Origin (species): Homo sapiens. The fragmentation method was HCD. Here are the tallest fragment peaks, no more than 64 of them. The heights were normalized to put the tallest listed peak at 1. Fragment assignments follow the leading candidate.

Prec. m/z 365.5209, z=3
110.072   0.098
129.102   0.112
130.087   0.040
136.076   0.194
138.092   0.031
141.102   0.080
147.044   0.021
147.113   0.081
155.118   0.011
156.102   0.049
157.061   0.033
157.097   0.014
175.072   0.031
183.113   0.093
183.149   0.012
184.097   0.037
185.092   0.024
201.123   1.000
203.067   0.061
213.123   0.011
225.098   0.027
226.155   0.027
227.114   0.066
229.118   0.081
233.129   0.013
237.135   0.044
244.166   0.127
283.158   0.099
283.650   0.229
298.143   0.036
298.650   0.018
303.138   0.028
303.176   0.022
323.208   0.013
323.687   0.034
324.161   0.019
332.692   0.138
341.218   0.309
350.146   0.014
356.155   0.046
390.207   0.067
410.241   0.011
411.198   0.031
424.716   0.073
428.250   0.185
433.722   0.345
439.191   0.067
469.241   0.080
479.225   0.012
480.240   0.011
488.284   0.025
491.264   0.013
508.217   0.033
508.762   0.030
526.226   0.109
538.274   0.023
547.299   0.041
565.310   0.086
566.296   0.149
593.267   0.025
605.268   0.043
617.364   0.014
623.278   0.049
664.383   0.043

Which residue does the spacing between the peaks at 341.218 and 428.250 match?
The gap equals 87.032 and corresponds to serine (S), which has a residue mass of 87.032.

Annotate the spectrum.
147.113: y1 | 244.166: y2 | 341.218: y3 | 428.250: y4 | 565.310: y5 | 283.158: y5^2 | 664.383: y6 | 332.692: y6^2 | 390.207: y7^2 | 433.722: y8^2 | 229.118: b2 | 129.102: y1-18 | 130.087: y1-17 | 226.155: y2-18 | 323.208: y3-18 | 410.241: y4-18 | 547.299: y5-18 | 323.687: y6-18^2 | 424.716: y8-18^2 | 298.143: b3-18 | 201.123: a2 | 157.097: int SP-28 | 175.072: int SD-28 | 185.092: int SP | 203.067: int SD | 225.098: int HS | 237.135: int VH | 439.191: int SDVH | 110.072: imm. H

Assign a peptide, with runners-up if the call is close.
DLSDVHSPPK, 99%

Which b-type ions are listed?
b2.

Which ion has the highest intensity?
m/z 201.123 is identified as a2, representing the first 2 residues (DL), charge 1+, minus CO.

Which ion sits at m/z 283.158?
The peak at m/z 283.158 is the ion y5^2, which here means the last 5 residues (HSPPK), charge 2+.

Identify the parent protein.
Centrosomal protein 43 (CEP43, O95684), residues 150 to 159.